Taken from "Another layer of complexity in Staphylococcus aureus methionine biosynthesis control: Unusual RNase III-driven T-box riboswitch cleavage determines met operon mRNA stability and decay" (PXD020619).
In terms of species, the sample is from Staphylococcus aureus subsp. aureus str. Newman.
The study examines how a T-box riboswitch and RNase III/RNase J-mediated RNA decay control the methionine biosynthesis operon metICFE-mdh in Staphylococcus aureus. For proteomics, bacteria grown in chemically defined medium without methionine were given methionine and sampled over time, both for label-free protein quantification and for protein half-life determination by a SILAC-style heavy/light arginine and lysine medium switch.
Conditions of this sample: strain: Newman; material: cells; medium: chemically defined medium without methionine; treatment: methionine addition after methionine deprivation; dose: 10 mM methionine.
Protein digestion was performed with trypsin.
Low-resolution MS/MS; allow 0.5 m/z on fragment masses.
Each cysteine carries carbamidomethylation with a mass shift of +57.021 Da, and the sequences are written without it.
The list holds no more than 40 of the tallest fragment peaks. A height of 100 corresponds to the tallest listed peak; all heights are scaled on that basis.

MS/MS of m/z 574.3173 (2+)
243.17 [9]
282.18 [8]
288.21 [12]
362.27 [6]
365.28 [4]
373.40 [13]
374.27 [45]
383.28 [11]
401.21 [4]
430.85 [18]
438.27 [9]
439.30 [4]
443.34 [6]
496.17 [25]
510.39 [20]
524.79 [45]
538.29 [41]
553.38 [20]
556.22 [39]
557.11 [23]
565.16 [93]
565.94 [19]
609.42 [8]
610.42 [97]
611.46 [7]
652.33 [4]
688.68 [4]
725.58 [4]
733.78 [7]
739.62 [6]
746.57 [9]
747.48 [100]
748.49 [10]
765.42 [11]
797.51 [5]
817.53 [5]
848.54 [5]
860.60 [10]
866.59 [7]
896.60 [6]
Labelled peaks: 282.18 = y2, 288.21 = b3, 374.27 = y7(2+), 383.28 = y3 or b4-H2O, 401.21 = b4, 430.85 = y8(2+), 496.17 = y4 or y9(2+), 524.79 = y10(2+), 538.29 = b5, 553.38 = y5, 565.16 = prec-H2O(2+), 610.42 = y6, 611.46 = y6+i, 652.33 = b7, 747.48 = y7, 748.49 = y7+i, 765.42 = b8, 848.54 = b9-H2O, 860.60 = y8, 866.59 = b9
Suggested sequence: VGMIHGGLTPR[+10.0083]
Estimated probability: 99%
Alternatives: nothing close
Modified residues: a heavy SILAC label on R11
Molecular formula: C43[13C]6H84N12[15N]4O13S
Calculated mass: 1146.6207 Da
Error: -0.6 ppm
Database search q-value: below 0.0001
Protein match: DEAD-box ATP-dependent RNA helicase CshB (cshB, A0A0H3KGR0)
Position in protein: 270-280
Taxon: Staphylococcus aureus
Residues the ladder does not order: G2-M3, P10-R11